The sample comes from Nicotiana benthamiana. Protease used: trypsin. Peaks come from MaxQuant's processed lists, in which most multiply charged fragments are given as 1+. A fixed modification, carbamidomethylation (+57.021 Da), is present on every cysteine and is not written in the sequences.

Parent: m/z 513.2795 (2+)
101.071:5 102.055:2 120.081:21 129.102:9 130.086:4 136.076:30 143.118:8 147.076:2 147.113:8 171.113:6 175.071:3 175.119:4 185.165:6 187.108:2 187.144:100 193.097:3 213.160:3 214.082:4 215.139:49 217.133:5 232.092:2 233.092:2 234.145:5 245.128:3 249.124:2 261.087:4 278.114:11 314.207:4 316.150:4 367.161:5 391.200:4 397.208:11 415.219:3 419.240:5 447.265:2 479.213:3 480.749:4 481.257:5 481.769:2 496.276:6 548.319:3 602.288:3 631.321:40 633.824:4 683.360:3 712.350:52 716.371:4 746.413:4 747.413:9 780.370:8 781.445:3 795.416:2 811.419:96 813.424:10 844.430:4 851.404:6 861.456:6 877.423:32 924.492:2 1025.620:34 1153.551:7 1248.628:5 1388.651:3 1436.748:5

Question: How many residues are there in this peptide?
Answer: The peptide has 9 residues.

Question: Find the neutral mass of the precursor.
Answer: It is 1024.544 Da, since (m/z − 1.00728) × 2 gives that value.

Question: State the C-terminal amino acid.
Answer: K, lysine.

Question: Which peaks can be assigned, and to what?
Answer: 147.113: y1 +K | 234.145: y2 +S | 397.208: y3 +Y | 496.276: y4 +V | 712.350: y6 +SE | 811.419: y7 +V | 215.139: b2 +TL | 314.207: b3 +V | 129.102: y1-H2O | 130.086: y1-NH3 | 187.144: a2 | 185.165: internal-LV-CO | 187.108: internal-VS | 213.160: internal-LV | 316.150: internal-VSE | 415.219: internal-VSEV | 479.213: internal-SEVY | 102.055: imm. E | 136.076: imm. Y

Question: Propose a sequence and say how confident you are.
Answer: TLVSEVYSK
Probability: 99%
Other contenders: none